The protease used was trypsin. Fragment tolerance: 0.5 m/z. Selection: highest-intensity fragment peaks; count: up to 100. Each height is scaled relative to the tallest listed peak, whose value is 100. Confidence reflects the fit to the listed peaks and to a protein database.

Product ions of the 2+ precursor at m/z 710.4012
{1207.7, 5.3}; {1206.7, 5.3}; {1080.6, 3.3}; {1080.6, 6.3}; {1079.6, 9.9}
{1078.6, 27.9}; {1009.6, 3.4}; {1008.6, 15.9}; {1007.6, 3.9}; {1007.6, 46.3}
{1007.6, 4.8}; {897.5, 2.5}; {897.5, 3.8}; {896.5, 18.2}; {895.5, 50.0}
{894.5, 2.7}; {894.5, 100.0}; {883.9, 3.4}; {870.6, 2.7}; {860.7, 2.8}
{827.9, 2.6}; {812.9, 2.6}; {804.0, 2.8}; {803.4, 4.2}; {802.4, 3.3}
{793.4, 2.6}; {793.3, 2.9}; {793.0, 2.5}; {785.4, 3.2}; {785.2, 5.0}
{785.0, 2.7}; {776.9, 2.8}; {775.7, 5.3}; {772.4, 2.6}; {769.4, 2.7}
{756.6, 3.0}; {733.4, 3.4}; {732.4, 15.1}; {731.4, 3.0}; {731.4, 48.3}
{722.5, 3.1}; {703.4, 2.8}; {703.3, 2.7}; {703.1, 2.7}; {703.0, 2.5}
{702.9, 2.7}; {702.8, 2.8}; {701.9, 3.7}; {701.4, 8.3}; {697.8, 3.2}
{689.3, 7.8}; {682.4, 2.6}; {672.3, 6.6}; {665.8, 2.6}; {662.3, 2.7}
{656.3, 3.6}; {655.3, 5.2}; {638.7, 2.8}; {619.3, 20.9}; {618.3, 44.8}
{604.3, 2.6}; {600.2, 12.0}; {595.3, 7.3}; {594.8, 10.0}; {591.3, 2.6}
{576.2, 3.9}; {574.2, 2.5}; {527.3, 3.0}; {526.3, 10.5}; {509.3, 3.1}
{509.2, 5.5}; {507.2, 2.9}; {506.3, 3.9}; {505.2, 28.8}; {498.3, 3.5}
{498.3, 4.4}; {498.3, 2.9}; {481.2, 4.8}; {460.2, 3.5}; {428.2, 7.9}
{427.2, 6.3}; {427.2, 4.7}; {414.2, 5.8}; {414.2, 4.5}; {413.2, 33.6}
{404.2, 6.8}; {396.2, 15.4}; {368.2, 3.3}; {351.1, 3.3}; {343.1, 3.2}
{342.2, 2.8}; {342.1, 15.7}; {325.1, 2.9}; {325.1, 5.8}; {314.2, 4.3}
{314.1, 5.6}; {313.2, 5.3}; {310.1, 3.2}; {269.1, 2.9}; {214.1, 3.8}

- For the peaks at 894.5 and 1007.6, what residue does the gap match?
  gap=113.1; residue=leucine or isoleucine (L/I); residue mass=113.1

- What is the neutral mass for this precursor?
  In daltons, 1418.788, from (m/z − 1.00728) × 2.

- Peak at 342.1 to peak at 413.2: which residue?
  The distance between the peaks is 71.1, which fits the residue mass of alanine (A), 71.0.

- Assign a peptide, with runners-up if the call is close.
  VNQAIYLITTGAR - firm

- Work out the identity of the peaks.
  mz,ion
214.1,b2
314.1,a3
325.1,b3-NH3
342.1,b3
396.2,b4-NH3
404.2,y4
413.2,b4
414.2,b4 isotope
498.3,a5
505.2,y5
506.3,y5 isotope
509.2,b5-NH3
526.3,b5
527.3,b5 isotope
594.8,y11-H2O²⁺
618.3,y6
619.3,y6 isotope
672.3,b6-NH3
689.3,b6
701.4,parent-H2O²⁺
731.4,y7
785.4,b7-NH3
802.4,b7
894.5,y8
1007.6,y9
1078.6,y10
1079.6,y10 isotope
1206.7,y11

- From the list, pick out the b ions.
  b2, b3, b4, b5, b6 and b7.

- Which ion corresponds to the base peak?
  m/z 894.5 is due to y8, that is, the last 8 residues (YLITTGAR), charge 1+.

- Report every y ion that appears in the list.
  y4, y5, y6, y7, y8, y9, y10 and y11.